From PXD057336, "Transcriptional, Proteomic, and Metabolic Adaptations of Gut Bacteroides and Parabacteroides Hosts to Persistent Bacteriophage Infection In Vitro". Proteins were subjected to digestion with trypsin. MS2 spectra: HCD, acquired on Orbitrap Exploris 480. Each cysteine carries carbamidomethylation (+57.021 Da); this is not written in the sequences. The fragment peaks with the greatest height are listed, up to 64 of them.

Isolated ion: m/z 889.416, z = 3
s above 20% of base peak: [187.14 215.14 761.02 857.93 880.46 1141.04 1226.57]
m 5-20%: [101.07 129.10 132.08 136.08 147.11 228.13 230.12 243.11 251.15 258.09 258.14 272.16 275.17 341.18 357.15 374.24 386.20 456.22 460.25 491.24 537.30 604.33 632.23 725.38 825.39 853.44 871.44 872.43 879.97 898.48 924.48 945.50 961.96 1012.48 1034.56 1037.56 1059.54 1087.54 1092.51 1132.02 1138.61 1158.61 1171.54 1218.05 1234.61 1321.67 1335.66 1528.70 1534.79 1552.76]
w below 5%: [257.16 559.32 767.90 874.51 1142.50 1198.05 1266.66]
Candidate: TIGNPCTGTDADKTFYAQSTYVQK
Reliability: confident
Lower-ranked matches: nothing close
Modified residues: only the fixed ones; Share of listed intensity explained: 58%; Cleavages seen: 16 of 23; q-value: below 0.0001; Order not fixed by the main ion series: T1-I2, G8-K13, S19-T20
Fragment assignments:
101.07: Imm-Q
129.10: y1-H2O
136.08: Imm-Y
147.11: y1
187.14: a2
215.14: b2
228.13: VQ internal
257.16: y2-H2O
258.09: PC internal
258.14: y2-NH3
272.16: b3
275.17: y2
374.24: y3
386.20: b4
537.30: y4
725.38: y6
853.44: y7
924.48: y8
961.96: y17²⁺
1012.48: y18²⁺
1087.54: y9
1092.51: y19²⁺
1132.02: y20-H2O²⁺
1141.04: y20²⁺
1198.05: y21²⁺
1218.05: y22-NH3²⁺
1226.57: y22²⁺
1234.61: y10
1335.66: y11
Probable second peptide in the scan: NQGGVYVNGTDLVNAQK (2+), giving b2 243.11, b4 357.15, y4 460.25, y5 559.32, y9 945.50, y10 1059.54, y11 1158.61, y12 1321.67, y15 1534.79